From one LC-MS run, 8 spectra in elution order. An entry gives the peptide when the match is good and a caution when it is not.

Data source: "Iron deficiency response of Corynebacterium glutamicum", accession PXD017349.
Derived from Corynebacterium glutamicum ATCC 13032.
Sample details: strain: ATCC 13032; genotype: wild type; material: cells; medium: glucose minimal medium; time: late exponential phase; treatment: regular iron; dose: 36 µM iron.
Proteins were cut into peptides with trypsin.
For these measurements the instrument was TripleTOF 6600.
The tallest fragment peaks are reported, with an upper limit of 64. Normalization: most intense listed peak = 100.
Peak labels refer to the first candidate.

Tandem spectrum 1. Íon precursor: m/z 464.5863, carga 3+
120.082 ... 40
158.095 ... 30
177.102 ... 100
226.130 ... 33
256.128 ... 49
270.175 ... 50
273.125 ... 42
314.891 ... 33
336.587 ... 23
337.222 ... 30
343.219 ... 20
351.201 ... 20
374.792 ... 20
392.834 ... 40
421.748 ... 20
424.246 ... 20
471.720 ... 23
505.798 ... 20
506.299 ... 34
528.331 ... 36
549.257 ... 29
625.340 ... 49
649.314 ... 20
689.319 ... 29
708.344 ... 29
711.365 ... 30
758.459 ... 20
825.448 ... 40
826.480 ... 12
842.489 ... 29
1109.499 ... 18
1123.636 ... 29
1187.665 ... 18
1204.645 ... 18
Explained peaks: no assignments
Rank 1: no confident match

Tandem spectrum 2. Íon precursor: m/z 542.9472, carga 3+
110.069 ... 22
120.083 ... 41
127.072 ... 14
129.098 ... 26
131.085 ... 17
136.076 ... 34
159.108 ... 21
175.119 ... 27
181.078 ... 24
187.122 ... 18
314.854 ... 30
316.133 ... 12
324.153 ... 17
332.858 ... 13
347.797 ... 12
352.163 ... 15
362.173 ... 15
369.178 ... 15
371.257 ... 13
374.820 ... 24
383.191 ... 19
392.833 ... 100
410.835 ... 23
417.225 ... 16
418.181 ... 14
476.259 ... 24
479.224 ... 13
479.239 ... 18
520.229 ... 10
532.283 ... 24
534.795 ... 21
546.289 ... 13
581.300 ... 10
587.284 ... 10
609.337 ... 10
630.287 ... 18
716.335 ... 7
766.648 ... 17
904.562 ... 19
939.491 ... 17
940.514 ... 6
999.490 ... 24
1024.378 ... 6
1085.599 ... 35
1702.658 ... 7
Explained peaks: no assignments
Rank 1: no confident match

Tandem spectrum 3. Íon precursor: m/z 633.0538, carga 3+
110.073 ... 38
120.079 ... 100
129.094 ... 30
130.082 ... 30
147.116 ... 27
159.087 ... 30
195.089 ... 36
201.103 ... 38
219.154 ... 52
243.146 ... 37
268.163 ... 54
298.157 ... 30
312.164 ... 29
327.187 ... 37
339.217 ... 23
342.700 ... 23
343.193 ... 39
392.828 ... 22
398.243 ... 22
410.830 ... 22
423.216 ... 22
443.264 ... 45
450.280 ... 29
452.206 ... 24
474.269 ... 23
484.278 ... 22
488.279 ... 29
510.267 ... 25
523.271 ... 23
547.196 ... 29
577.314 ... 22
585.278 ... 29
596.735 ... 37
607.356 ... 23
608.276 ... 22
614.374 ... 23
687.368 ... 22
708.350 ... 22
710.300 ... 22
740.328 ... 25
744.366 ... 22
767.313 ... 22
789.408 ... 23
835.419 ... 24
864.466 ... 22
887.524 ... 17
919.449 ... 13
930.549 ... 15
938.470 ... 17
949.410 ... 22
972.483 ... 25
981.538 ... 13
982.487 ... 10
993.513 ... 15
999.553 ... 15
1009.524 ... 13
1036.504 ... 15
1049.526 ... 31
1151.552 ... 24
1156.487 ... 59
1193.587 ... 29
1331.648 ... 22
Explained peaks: no assignments
Rank 1: unassigned

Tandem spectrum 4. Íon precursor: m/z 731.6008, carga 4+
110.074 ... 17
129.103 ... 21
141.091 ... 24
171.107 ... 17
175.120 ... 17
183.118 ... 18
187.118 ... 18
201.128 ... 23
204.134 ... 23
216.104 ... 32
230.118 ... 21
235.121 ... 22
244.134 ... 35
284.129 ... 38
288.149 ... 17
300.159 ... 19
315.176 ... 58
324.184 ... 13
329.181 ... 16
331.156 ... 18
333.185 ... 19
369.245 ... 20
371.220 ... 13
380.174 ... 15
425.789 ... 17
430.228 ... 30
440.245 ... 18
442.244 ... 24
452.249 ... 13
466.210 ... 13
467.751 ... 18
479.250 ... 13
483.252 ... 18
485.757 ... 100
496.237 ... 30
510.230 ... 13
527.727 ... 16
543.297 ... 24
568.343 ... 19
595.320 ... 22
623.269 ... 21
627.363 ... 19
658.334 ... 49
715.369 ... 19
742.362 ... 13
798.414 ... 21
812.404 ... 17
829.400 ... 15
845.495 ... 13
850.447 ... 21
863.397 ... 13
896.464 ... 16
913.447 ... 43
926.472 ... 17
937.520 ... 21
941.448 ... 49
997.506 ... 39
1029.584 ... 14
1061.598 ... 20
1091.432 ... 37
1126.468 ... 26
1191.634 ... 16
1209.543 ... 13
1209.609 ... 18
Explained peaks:
926.47	y8+
997.51	y9+ +A
333.19	y9+++
1209.61	y11+ +PD
430.23	b3+ +RSW
543.30	b4+ +L
658.33	b5+ +D
812.40	b7+ +GP
941.45	b8+ +E
129.10	y1-H2O+
913.45	a8+
Rank 1: RSWLDGPEIPADFDDPDAPGRWPGEK
Confidence: 85%
Formula: C131H187N35O42 | Calculated monoisotopic mass: 2922.3573 Da | Precursor error: +5.7 ppm | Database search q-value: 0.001 | Residues the ladder does not order: R1-W3, G6-P7, I9-D15, P16-D17, P19-K26

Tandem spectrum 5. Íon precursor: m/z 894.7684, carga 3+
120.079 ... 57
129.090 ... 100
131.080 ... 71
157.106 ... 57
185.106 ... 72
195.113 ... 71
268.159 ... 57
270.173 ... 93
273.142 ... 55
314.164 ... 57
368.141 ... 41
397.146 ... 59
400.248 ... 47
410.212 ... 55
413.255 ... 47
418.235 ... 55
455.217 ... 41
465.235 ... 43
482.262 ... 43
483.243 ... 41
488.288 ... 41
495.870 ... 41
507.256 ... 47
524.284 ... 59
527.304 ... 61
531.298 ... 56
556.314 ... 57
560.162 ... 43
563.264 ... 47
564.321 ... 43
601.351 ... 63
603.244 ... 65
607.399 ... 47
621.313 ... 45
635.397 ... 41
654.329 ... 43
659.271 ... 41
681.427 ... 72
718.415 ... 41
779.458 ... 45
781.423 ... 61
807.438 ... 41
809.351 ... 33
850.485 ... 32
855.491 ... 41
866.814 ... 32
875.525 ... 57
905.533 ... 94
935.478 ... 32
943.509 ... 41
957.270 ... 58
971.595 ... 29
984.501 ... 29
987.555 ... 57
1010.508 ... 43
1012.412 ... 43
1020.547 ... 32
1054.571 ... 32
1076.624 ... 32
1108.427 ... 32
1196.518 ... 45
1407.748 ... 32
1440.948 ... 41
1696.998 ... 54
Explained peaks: no assignments
Rank 1: no peptide assigned

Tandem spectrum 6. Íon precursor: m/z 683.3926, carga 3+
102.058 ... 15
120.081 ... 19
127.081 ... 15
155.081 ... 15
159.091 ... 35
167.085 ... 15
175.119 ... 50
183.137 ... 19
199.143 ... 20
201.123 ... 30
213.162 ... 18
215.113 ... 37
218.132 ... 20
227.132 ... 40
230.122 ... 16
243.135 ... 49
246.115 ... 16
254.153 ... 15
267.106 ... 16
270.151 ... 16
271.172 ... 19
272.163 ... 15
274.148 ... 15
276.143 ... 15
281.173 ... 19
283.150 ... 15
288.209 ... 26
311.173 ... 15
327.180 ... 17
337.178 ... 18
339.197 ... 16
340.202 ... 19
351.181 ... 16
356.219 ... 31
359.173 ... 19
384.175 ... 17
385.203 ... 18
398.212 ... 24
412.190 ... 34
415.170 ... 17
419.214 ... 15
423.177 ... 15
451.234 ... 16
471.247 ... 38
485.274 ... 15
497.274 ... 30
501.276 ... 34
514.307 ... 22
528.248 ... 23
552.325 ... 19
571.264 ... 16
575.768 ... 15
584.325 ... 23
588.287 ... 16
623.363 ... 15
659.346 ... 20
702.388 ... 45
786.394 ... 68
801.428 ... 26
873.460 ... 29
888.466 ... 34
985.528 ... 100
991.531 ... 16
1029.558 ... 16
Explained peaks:
175.12	y1+ +R
514.31	y4+ +PEL
702.39	y6+ +ST
888.47	y8+ +SV
985.53	y9+ +P
271.17	y2-NH3+
497.27	y4-NH3+
Rank 1: VDILELIGPLPSVSTPELR
Confidence: 75%

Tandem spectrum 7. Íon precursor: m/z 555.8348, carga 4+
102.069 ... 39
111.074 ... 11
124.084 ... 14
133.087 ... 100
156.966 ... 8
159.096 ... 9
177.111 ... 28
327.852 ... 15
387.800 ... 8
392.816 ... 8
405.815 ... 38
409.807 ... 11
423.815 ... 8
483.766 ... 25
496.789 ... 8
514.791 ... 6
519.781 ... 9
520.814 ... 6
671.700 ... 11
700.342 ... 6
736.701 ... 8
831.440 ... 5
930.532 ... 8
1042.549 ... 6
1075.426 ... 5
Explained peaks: no assignments
Rank 1: no reliable match

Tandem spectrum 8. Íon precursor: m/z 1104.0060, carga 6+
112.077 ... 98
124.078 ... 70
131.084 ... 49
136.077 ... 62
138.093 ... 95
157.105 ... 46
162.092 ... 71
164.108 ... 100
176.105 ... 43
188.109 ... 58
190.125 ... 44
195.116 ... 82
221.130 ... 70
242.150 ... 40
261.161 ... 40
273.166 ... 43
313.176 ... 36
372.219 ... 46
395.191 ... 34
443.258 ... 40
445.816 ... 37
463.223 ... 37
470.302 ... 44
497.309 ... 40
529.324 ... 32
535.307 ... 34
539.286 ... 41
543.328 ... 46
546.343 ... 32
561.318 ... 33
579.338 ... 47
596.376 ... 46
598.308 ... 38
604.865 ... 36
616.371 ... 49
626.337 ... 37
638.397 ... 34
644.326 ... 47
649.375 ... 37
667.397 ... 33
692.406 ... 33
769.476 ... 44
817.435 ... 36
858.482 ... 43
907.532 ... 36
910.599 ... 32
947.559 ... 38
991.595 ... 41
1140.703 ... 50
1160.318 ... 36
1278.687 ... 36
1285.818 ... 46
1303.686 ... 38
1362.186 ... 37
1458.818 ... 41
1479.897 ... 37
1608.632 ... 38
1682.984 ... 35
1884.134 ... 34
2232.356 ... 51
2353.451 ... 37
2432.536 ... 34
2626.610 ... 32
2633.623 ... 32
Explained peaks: no assignments
Rank 1: unassigned